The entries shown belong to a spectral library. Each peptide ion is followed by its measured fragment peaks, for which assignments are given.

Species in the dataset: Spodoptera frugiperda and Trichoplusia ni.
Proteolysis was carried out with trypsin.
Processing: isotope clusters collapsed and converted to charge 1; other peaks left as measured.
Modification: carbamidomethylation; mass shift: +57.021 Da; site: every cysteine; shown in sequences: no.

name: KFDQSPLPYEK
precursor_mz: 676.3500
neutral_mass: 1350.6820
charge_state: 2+
110.072 / 16;
120.081 / 80 = imm. F;
129.102 / 100 = y1-18;
130.086 / 27 = y1-17;
136.062 / 11;
136.076 / 22 = imm. Y;
147.113 / 41 = y1;
173.129 / 10;
175.119 / 17;
176.107 / 14;
187.144 / 6;
195.090 / 6;
201.124 / 8;
209.091 / 7;
213.086 / 7;
216.098 / 7;
221.129 / 17;
226.119 / 18;
231.115 / 6;
233.095 / 10;
233.129 / 11;
240.134 / 6;
244.129 / 11;
249.123 / 7;
258.143 / 17 = y2-18;
261.091 / 11;
261.125 / 10;
261.157 / 31;
263.138 / 7;
272.136 / 34;
276.155 / 9 = y2;
372.188 / 11;
376.184 / 11;
390.165 / 14 = PYE internal;
413.159 / 5;
439.219 / 5 = y3;
454.278 / 6;
475.251 / 6;
482.273 / 10;
514.301 / 5;
518.258 / 5 = y4-18;
536.273 / 51 = y4;
578.298 / 9;
658.318 / 6;
712.361 / 6;
713.366 / 28;
746.408 / 11 = y6;
760.400 / 8;
770.393 / 6;
796.400 / 11;
813.410 / 6;
814.411 / 14;
816.425 / 18 = b7;
833.443 / 7 = y7;
933.485 / 17;
944.474 / 5 = y8-17;
961.483 / 17;
1061.546 / 16;
1076.533 / 10 = b9;
1089.539 / 19;
1204.575 / 11;
1223.601 / 8 = y10;
1332.666 / 14;
1351.697 / 57 = p
ID confidence: 98%

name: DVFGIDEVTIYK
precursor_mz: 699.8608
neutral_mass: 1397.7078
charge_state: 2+
110.072 / 5;
120.081 / 100 = imm. F;
127.087 / 5;
129.102 / 14 = y1-18;
130.086 / 8 = y1-17;
136.076 / 30 = imm. Y;
141.102 / 5;
142.086 / 4;
143.118 / 4 = GI-28 internal;
145.061 / 5;
147.113 / 15 = y1;
159.092 / 11;
169.097 / 13;
171.113 / 4 = GI internal;
175.119 / 17;
183.149 / 6;
186.124 / 8;
187.052 / 5;
187.072 / 5;
187.108 / 67 = a2;
199.181 / 5;
201.124 / 6 = VT internal;
205.097 / 7 = FG internal;
215.103 / 21 = b2;
226.119 / 8;
229.116 / 5;
245.076 / 10 = DE internal;
258.109 / 9;
282.181 / 5;
283.144 / 18;
310.176 / 19 = y2;
332.160 / 7;
333.190 / 4;
344.149 / 5;
357.251 / 6;
419.193 / 8 = b4;
423.201 / 10;
423.262 / 5 = y3;
426.164 / 5;
427.183 / 12;
431.115 / 4;
433.209 / 4 = FGID internal;
445.193 / 5 = DEVT internal;
446.275 / 6;
524.310 / 12 = y4;
536.283 / 5;
540.266 / 7;
602.362 / 19;
623.379 / 5 = y5;
732.362 / 5;
733.405 / 35;
752.418 / 6 = y6;
846.487 / 43;
854.502 / 9;
861.411 / 7;
867.446 / 19 = y7;
959.571 / 18;
974.499 / 9;
1009.573 / 4;
1030.604 / 6;
1037.553 / 15 = y9;
1089.520 / 17;
1127.661 / 12;
1184.651 / 10
ID confidence: 99%

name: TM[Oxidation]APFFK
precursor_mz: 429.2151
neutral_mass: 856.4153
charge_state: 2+
110.072 / 49;
115.087 / 12;
120.081 / 86 = imm. F;
124.040 / 12;
129.102 / 72 = y1-18;
130.086 / 51 = y1-17;
136.076 / 29;
141.102 / 39;
147.113 / 65 = y1;
150.055 / 28;
151.063 / 33;
157.097 / 35;
158.092 / 24;
159.092 / 14;
166.062 / 16;
167.081 / 29;
169.097 / 30;
175.087 / 11;
175.119 / 100;
183.055 / 62;
183.113 / 39;
185.092 / 45 = b2-64;
186.087 / 10;
199.181 / 15;
200.139 / 12;
201.123 / 22;
211.108 / 23;
214.053 / 42;
217.134 / 21;
228.134 / 57;
235.120 / 18;
245.129 / 35;
249.090 / 30 = b2;
254.149 / 16;
256.126 / 13;
288.203 / 22;
294.181 / 69 = y2;
296.139 / 12;
298.156 / 13;
299.173 / 20;
316.165 / 30 = APF internal;
325.187 / 18;
368.903 / 30;
392.196 / 21 = PFF internal;
435.241 / 12;
441.249 / 17 = y3;
453.227 / 11;
470.251 / 82;
472.266 / 20;
519.269 / 19;
522.305 / 14;
538.303 / 54 = y4;
558.314 / 19;
591.330 / 10;
609.340 / 43 = y5;
621.374 / 17;
629.354 / 46;
632.351 / 21;
692.377 / 23 = y6-64;
731.346 / 15;
743.394 / 36;
746.394 / 23;
856.539 / 18;
1187.591 / 31
ID confidence: 99%

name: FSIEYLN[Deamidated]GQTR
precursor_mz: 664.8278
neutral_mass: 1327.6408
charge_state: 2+
110.072 / 40;
115.087 / 4;
120.081 / 78 = imm. F;
129.066 / 4;
129.102 / 11;
130.087 / 5;
133.043 / 6;
136.076 / 24 = imm. Y;
147.113 / 8;
158.092 / 5 = y1-17;
162.092 / 7;
171.113 / 4;
173.129 / 24 = SI-28 internal;
175.119 / 27 = y1;
181.097 / 5;
183.113 / 5 = SI-18 internal;
201.123 / 18 = SI internal;
207.113 / 31 = a2;
215.139 / 17 = IE-28 internal;
217.098 / 16 = b2-18;
223.156 / 11;
226.119 / 8;
235.108 / 34 = b2;
243.134 / 25 = IE internal;
249.160 / 6;
251.151 / 19;
259.139 / 5 = y2-17;
265.119 / 7 = EY-28 internal;
276.167 / 4 = y2;
288.203 / 4;
293.113 / 8 = EY internal;
298.139 / 4;
316.150 / 4;
330.182 / 27 = b3-18;
348.193 / 4 = b3;
362.180 / 5;
372.225 / 7;
406.198 / 6 = IEY internal;
461.247 / 100 = y4;
475.220 / 4;
477.234 / 4 = b4;
513.315 / 24;
558.267 / 6 = y5-18;
558.779 / 5;
559.246 / 14 = y5-17;
576.273 / 94 = y5;
672.331 / 4 = y6-17;
673.342 / 17;
689.358 / 62 = y6;
727.309 / 4;
802.401 / 6;
835.401 / 4 = y7-17;
852.421 / 70 = y7;
903.450 / 4;
963.453 / 13 = y8-18;
981.464 / 57 = y8;
1047.533 / 4;
1094.551 / 15 = y9;
1097.537 / 4;
1134.565 / 5;
1181.580 / 9 = y10;
1229.637 / 4;
1316.670 / 6;
1445.703 / 5
ID confidence: 99%